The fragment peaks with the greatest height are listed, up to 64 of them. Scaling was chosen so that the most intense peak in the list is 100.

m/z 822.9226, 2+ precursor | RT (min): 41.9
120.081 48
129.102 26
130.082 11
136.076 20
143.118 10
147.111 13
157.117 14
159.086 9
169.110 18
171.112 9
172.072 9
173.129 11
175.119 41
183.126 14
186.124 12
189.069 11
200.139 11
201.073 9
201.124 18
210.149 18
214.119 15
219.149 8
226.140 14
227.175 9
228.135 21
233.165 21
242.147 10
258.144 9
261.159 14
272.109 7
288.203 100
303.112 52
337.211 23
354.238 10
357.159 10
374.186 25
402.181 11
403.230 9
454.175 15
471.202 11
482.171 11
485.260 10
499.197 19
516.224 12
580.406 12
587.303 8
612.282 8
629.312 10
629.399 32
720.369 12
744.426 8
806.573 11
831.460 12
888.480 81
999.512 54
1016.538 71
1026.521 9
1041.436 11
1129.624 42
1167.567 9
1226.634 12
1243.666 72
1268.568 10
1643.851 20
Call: MGNVNIQGSDLLDLR, near certain, 99%
Modifications: none
Formula: C68H117N21O24S
Calculated mass: 1643.8301 Da
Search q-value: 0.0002
Protein: Signal recognition particle subunit SRP68 (LOC112292791, A0A7I4F5L7)
Protein positions: 243-257
Neutral mass: 1643.831 Da
Peak identities:
ion	m/z
GN internal	172.072
y1	175.119
NV-CO internal	186.124
b2	189.069
NI-CO internal	200.139
NV internal	214.119
LL internal	227.175
NI internal	228.135
y2	288.203
b3	303.112
a4	374.186
b4	402.181
y3	403.230
b5-NH3	499.197
b5	516.224
b6-NH3	612.282
b6	629.312
y5	629.399
y6	744.426
y7	831.460
y8	888.480
y9-NH3	999.512
y9	1016.538
y10	1129.624
y11-NH3	1226.634
y11	1243.666

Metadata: The study examines the role of acylamino acid-releasing enzymes (AARE), proteases acting on oxidized proteins, in plant ageing in the moss Physcomitrella and in Arabidopsis. Proteomics here covers immunoprecipitations of Citrine-tagged PpAARE isoforms from Physcomitrella protonema to identify the tagged protein and its interaction partners, including other AARE isoforms. Sample conditions: organism: Physcomitrella patens. Cleaved with trypsin. Instrument: Q Exactive.